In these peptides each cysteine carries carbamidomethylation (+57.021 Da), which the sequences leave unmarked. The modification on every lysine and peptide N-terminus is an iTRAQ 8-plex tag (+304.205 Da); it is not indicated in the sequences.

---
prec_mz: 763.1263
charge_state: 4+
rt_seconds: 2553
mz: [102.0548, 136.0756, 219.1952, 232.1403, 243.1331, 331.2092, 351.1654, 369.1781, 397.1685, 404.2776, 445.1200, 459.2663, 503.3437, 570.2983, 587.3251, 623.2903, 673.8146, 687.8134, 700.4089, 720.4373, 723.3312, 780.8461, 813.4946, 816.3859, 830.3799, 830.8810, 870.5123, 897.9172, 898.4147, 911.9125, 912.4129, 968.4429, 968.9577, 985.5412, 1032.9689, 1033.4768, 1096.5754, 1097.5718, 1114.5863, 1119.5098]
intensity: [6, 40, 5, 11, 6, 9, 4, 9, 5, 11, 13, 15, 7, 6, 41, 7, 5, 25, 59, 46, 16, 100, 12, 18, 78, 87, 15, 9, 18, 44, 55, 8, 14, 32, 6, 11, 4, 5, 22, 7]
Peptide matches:
1) VVNDDCTHEADVYIEN(deam)GIIQQVGR - 99%
Elemental formula: C122[13C]7H205N36[15N]O46S
Calculated mass: 3048.4765 Da
Intensity explained: 84%
Cleavages seen: 17 of 23
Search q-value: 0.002
Observed mass: 3048.476 Da
Stretches of unproven order: N3-H8, G23-R24
Peak identities: y2 (232.1403) | y3 (331.2092) | y4 (459.2663) | y5 (587.3251) | y6 (700.4089) | y7 (813.4946) | y8 (870.5123) | y9 (985.5412) | y10 (1114.5863) | b1 (404.2776) | b2 (503.3437) | b8++ (623.2903) | b9++ (687.8134) | b10++ (723.3312) | b11++ (780.8461) | b12++ (830.3799) | b13++ (911.9125) | b14++ (968.4429) | b15++ (1032.9689) | y5-NH3 (570.2983) | y10-H2O (1096.5754) | int(IE) (243.1331) | imm E (102.0548) | imm Y (136.0756) | b12++ 13C (830.8810) | b13++ 13C (912.4129) | b14++ 13C (968.9577) | b15++ 13C (1033.4768) | y10-H2O 13C (1097.5718)

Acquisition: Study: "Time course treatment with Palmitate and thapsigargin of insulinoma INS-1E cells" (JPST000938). Sample source (organism): Rattus rattus. Sample details: material: INS-1E insulinoma cells; strain: INS-1E. Digested with trypsin. Instrument = LTQ Orbitrap Velos; fragmentation = HCD.